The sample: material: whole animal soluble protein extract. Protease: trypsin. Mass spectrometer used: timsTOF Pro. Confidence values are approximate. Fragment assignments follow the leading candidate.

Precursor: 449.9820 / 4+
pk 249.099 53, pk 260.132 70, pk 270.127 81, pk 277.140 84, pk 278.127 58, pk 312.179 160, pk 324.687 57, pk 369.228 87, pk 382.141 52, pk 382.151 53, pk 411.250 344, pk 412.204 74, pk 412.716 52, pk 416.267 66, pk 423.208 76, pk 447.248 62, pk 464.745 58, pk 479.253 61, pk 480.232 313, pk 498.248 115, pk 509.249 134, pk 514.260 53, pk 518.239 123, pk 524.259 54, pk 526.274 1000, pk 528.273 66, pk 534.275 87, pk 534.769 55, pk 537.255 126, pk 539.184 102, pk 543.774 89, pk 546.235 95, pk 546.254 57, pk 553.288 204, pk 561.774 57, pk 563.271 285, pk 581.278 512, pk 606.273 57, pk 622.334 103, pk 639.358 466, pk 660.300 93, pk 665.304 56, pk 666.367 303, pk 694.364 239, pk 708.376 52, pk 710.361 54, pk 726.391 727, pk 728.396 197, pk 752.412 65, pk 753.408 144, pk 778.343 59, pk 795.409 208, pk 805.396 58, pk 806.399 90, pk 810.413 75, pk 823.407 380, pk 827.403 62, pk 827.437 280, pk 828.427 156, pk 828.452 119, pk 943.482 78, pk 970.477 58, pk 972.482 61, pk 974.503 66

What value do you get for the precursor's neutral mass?
Result 1795.899 Da; calc: (m/z − 1.00728) × 4.

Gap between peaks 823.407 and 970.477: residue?
The gap comes to 147.070. The residue that fits is phenylalanine (F), residue mass 147.068.

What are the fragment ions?
| m/z | ion |
|---|---|
| 312.179 | y2 +HR |
| 411.250 | y3 +V |
| 526.274 | y4 +D |
| 639.358 | y5 +L |
| 726.391 | y6 +S |
| 827.437 | y7 +T |
| 974.503 | y8 +F |
| 423.208 | b3 +RHE |
| 480.232 | b4 +G |
| 581.278 | b5 +T |
| 694.364 | b6 +L |
| 823.407 | b7 +E |
| 412.204 | b7 2+ |
| 970.477 | b8 +F |
| 509.249 | y4-NH3 |
| 622.334 | y5-NH3 |
| 708.376 | y6-H2O |
| 810.413 | y7-NH3 |
| 277.140 | b2-NH3 |
| 563.271 | b5-H2O |
| 805.396 | b7-H2O |
| 553.288 | a5 |
| 666.367 | a6 |
| 795.409 | a7 |

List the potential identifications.
RHEGTLEFTSLDVHR, probability 0.99

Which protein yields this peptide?
non-specific serine/threonine protein kinase (EDS130_LOCUS12245, A0A814D5S9, Adineta ricciae), residues 221 to 235; it is shared, with other genes numbering 6.

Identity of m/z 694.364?
The peak at m/z 694.364 is the ion b6, which here means the first 6 residues (RHEGTL), charge 1+.

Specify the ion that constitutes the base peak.
m/z 526.274 corresponds to y4, i.e. the last 4 residues (DVHR), charge 1+.